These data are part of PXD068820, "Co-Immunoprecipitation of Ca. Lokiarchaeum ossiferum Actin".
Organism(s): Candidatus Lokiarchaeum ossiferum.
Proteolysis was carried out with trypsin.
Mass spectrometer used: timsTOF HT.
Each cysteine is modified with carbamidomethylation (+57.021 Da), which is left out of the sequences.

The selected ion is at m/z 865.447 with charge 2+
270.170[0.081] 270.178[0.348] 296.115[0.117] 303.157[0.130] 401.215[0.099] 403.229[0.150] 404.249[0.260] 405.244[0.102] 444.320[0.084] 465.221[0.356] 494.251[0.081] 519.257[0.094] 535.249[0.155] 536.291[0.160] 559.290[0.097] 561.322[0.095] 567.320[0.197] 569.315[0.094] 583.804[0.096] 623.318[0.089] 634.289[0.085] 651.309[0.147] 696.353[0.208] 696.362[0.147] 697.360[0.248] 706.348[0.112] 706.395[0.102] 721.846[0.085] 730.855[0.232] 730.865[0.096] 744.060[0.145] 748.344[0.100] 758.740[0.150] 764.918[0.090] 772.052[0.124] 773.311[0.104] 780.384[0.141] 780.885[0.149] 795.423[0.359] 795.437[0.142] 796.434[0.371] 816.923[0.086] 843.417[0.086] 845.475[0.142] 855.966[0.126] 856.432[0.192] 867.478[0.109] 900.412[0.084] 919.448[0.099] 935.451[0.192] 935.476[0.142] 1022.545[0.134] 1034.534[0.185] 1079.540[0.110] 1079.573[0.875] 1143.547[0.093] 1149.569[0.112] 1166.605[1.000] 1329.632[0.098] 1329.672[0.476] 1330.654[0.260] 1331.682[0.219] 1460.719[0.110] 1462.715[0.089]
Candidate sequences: {"VAVMYSGNIVEYGTVK": 0.99}
Chemical formula: C78H124N18O24S; Protein match: Vitamin B12 import ATP-binding protein BtuD (NEF87_000726, A0ABY6HLQ3); Protein positions: 285-300; Organism: Candidatus Lokiarchaeum; Residues whose order the peaks leave open: V1-A2, N8-I9, G13-K16
Assigned peaks: 1166.605 [y11]; 1079.573 [y10]; 1329.672 [y12]; 795.423 [y7]; 270.178 [b3]; 404.249 [y4]; 730.855 [y13²⁺]; 696.353 [y6]; 567.320 [y5]; 856.432 [precursor-H2O²⁺]; 1034.534 [b10]; 780.885 [y14²⁺+i]; 651.309 [b6]; 935.476 [b9]; 780.384 [y14²⁺]; 1022.545 [y9]; 1149.569 [y11-NH3]; 1460.719 [y13]; 401.215 [b4]; 583.804 [y11²⁺]; 623.318 [a6]; 721.846 [y13-H2O²⁺]